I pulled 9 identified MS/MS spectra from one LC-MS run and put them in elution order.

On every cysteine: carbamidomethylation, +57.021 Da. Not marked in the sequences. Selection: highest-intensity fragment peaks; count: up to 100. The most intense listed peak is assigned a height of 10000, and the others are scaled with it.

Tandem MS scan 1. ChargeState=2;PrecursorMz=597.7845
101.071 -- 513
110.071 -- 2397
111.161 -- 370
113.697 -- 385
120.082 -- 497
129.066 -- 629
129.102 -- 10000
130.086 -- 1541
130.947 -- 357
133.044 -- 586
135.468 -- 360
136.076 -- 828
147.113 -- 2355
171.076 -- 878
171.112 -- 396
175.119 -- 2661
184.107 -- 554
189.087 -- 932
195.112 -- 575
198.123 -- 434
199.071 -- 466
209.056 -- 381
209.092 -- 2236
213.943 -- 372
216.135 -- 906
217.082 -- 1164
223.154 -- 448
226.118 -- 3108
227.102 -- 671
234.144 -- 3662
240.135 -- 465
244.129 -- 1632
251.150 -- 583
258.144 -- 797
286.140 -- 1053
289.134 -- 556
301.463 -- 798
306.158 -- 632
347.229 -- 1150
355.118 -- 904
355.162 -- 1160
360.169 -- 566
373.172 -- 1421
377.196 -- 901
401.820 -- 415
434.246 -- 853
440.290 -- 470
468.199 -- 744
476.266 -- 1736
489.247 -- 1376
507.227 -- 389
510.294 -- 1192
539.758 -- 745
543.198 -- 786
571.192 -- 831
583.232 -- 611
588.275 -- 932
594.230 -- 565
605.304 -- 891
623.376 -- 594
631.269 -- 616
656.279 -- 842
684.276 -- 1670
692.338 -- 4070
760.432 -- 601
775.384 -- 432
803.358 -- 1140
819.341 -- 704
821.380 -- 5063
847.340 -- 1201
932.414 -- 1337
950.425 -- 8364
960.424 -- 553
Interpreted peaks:
110.071,immonium H
129.102,y1-H2O
130.086,y1-NH3
133.044,immonium C(cam)
136.076,immonium Y
147.113,y1
189.087,a2
199.071,b2-H2O
216.135,y2-H2O
217.082,b2
234.144,y2
347.229,y3
355.118,GCH internal
468.199,GCHI internal
489.247,y8++
510.294,y4
543.198,a5
571.192,b5
588.275,precursor-H2O++
623.376,y5
656.279,a6
684.276,b6
760.432,y6
819.341,a7
847.340,b7
960.424,b8
Assignment: TDGCHIYLSK at M+1 (confident, 99%)
Monoisotopic mass: 1192.5547 Da | Residues the ladder does not order: T1-D2, G3-C4

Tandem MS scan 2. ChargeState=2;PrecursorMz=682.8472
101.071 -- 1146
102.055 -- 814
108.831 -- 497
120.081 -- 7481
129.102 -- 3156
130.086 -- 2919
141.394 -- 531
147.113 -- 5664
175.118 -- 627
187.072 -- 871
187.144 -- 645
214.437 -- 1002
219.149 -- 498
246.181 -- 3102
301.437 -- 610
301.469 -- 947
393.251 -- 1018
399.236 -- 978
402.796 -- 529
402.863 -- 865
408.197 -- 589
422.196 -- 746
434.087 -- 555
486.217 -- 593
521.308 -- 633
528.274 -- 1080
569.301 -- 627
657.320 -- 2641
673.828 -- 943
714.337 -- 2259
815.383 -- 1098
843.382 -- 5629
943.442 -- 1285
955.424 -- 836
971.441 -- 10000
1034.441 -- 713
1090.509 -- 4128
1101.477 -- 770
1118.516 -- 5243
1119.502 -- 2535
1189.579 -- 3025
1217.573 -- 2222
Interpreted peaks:
101.071,immonium Q
102.055,immonium E
120.081,immonium F
129.102,y1-H2O
130.086,y1-NH3
147.113,y1
187.072,EG internal
246.181,y2
393.251,y3
399.236,b3
422.196,b7++
486.217,b8++
521.308,y4
528.274,b4
657.320,b5
673.828,precursor-NH3++
714.337,b6
815.383,a7
843.382,b7
943.442,a8
971.441,b8
1090.509,a9
1101.477,b9-NH3
1118.516,b9
1189.579,y10-H2O
1217.573,b10
Assignment: RLEEEGEQFVK at M+1 (confident, 99%)
Monoisotopic mass: 1362.6779 Da | Residues the ladder does not order: R1-E3

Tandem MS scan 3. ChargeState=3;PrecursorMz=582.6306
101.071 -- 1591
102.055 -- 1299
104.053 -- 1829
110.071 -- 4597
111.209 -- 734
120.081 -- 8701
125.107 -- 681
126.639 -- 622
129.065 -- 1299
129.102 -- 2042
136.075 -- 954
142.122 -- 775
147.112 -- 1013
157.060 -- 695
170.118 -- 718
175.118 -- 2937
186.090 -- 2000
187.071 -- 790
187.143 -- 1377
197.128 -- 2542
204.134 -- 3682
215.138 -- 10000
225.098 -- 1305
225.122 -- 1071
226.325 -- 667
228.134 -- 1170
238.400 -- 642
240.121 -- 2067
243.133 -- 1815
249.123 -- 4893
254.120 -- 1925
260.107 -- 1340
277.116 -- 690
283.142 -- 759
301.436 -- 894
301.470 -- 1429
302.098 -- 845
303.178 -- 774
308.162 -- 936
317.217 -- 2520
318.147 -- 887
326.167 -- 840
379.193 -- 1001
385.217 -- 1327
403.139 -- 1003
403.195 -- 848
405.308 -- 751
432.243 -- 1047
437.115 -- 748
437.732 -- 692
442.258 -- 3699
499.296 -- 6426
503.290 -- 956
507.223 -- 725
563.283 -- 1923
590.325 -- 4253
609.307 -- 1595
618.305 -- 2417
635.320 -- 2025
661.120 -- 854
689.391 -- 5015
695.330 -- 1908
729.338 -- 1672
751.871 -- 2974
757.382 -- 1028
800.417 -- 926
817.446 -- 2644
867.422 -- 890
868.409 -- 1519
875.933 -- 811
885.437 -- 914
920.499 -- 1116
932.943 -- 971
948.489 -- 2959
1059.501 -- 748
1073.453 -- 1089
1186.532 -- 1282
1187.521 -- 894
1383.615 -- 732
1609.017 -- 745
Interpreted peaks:
101.071,immonium Q
102.055,a1
129.102,y1-H2O
147.112,y1
204.134,y2
215.138,a2
225.122,b2-H2O
243.133,b2
302.098,GED internal
317.217,y3
432.243,y4
609.307,y11++
618.305,y6
695.330,y13++
729.338,y7-NH3
751.871,y14++
868.409,b8-H2O
Assignment: EILGDRDSIQGEDLGK at M+1 (confident, 99%)
Monoisotopic mass: 1743.8639 Da | Residues the ladder does not order: E1-I2, G4-D5, R6-Q10, G11-E12

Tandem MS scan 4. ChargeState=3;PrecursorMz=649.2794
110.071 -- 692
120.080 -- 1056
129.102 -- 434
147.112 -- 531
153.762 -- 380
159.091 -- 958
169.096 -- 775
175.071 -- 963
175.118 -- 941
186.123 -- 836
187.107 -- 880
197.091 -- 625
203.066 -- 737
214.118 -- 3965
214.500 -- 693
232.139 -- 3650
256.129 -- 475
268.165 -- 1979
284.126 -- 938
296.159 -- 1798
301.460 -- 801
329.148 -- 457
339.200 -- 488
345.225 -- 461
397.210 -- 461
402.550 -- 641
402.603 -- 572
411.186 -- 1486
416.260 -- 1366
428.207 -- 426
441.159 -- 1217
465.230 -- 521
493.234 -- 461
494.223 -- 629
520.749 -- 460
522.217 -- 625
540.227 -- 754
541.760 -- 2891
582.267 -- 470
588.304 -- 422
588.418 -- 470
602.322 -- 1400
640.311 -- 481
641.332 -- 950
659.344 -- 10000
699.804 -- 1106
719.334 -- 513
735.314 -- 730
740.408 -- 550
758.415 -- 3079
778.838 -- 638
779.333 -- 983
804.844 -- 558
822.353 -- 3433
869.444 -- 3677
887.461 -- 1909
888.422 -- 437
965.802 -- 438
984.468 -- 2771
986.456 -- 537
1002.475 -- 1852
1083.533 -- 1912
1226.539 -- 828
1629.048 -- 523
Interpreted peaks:
159.091,immonium W
175.071,a2
175.118,y1
203.066,b2
232.139,y2
284.126,b3-H2O
699.804,y11++
719.334,y6
735.314,y12++
778.838,y13++
779.333,y13++ isotope
822.353,y14++
Assignment: DSVSSAWNTYDTDRDGR at M+1 (confident, 99%)
Monoisotopic mass: 1943.8246 Da | Residues the ladder does not order: D1-S2, W7-D11, T12-D15

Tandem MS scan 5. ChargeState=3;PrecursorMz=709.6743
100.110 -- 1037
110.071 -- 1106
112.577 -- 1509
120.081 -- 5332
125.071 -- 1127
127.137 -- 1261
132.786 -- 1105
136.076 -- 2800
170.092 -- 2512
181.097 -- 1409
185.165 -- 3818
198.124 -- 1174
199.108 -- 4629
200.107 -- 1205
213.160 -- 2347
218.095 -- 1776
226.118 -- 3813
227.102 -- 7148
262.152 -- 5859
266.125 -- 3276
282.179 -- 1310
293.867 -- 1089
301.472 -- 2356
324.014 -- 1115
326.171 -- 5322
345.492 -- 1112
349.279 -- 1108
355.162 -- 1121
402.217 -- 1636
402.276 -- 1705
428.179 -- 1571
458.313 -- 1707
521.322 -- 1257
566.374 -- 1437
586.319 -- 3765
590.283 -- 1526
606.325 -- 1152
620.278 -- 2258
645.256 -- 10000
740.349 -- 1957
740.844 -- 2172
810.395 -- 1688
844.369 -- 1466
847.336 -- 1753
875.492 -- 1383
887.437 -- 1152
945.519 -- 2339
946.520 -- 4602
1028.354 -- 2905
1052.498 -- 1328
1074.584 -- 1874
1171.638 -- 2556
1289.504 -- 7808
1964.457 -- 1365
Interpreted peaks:
110.071,immonium H
185.165,a2
213.160,b2
262.152,y2
326.171,PEV internal
645.256,y11++
847.336,y7
1289.504,y11
Assignment: VLPEVLSVPDETSHDMDSR at M+1 (fairly confident, 90%)
Monoisotopic mass: 2124.9997 Da | Residues the ladder does not order: V1-L2, P3-V8, P9-T12, S13-D17, S18-R19

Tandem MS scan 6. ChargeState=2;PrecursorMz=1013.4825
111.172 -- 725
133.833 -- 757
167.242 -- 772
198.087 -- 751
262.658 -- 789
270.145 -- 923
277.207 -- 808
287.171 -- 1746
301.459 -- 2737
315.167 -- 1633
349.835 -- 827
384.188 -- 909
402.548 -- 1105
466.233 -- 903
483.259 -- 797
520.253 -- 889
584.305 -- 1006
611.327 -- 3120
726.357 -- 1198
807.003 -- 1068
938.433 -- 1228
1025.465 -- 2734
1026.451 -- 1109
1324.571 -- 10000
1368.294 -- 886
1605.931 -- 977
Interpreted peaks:
198.087,b3-H2O
287.171,a4
315.167,b4
584.305,b7-H2O
611.327,y5
726.357,y6
938.433,y8
1025.465,y9
1324.571,y12
Assignment: GTGVVTSVPSDSPDDFAAFR at M+1 (fairly confident, 90%)
Monoisotopic mass: 2023.9487 Da | Residues the ladder does not order: G1-V4, V5-V8, P9-D11, P13-D14, F16-R20

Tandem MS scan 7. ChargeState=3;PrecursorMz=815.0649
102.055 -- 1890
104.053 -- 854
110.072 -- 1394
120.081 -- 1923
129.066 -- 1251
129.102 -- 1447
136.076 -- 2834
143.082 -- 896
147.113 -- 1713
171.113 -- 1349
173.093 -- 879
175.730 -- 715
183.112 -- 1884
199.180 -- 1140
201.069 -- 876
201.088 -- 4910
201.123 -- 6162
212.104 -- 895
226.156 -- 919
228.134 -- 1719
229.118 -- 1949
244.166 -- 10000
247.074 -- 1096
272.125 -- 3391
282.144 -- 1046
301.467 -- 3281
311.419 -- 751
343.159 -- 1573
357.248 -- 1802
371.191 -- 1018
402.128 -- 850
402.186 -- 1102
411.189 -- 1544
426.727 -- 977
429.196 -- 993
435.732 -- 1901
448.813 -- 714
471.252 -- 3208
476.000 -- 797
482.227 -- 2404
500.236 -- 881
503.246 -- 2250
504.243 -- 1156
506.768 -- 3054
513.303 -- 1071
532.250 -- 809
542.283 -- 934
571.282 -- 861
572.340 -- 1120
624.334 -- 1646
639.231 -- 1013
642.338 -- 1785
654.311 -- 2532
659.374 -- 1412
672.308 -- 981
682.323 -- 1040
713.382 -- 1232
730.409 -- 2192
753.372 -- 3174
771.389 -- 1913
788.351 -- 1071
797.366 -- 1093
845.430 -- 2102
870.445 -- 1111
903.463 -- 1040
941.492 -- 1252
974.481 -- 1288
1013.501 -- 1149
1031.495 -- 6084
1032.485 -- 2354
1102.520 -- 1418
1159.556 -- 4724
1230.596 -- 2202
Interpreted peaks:
102.055,a1
129.066,AG internal
129.102,y1-H2O
143.082,AA internal
147.113,y1
171.113,VA internal
173.093,AT internal
201.088,AE internal
201.123,a2
226.156,y2-H2O
229.118,b2
244.166,y2
272.125,AEA internal
282.144,b3-H2O
343.159,AEAA internal
357.248,y3
371.191,VAEA internal
411.189,b4-H2O
429.196,b4
482.227,b5-H2O
500.236,b5
572.340,y5
642.338,y6-NH3
654.311,b7-H2O
659.374,y6
672.308,b7
713.382,y7-NH3
730.409,y7
753.372,b8-H2O
771.389,b8
845.430,y8
870.445,b9
941.492,b10
974.481,y9
1013.501,y10-H2O
1031.495,y10
1102.520,y11
1159.556,y12
1230.596,y13
Assignment: EVAEAATVVAAAEAGAGEDASSQLPK at M+1 (fairly confident, 90%)
Monoisotopic mass: 2441.1922 Da | Residues the ladder does not order: E1-V2, A3-E4, A6-T7, A11-E13, S22-Q23

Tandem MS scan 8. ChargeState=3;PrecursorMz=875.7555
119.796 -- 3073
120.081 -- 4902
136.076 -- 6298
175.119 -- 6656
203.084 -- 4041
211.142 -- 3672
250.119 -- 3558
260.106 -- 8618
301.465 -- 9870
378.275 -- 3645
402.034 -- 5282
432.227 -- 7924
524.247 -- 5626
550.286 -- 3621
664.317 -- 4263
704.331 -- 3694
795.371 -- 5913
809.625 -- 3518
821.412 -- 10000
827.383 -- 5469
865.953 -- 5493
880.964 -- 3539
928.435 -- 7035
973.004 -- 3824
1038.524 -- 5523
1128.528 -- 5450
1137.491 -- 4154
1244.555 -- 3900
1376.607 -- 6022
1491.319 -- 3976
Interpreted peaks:
120.081,immonium F
136.076,immonium Y
175.119,y1
524.247,b5
550.286,y4
664.317,y5
704.331,b7-H2O
821.412,b8
827.383,y6
928.435,y7
Assignment: HSLGEPTVPSTIAEEFTYNPFMR at M+2 (fairly confident, 90%)
Monoisotopic mass: 2622.2424 Da | Residues the ladder does not order: H1-E5, P6-V8, P9-F16, P20-M22

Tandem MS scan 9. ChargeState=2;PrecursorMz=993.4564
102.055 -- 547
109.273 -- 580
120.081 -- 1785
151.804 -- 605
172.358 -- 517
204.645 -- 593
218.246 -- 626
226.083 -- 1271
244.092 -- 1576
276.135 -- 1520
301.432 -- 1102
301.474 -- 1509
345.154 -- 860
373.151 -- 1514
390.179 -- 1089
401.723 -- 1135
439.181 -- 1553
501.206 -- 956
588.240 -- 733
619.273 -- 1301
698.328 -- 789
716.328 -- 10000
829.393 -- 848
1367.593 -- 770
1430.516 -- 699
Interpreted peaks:
102.055,a1
120.081,immonium F
226.083,b2-H2O
244.092,b2
276.135,FQ internal
373.151,b3-H2O
390.179,NFQ internal
439.181,PPED internal
501.206,b4-H2O
619.273,y5
698.328,y6-H2O
716.328,y6
1367.593,y11
Assignment: ENFQVFDFELPPEDMK at M+1 (fairly confident, 90%)
Monoisotopic mass: 1983.8924 Da | Residues the ladder does not order: E1-N2, F3-V5, F6-L10, P12-K16

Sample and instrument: The sample originates from Sus scrofa domesticus. Digest: trypsin. Instrument: Q Exactive HF, HCD.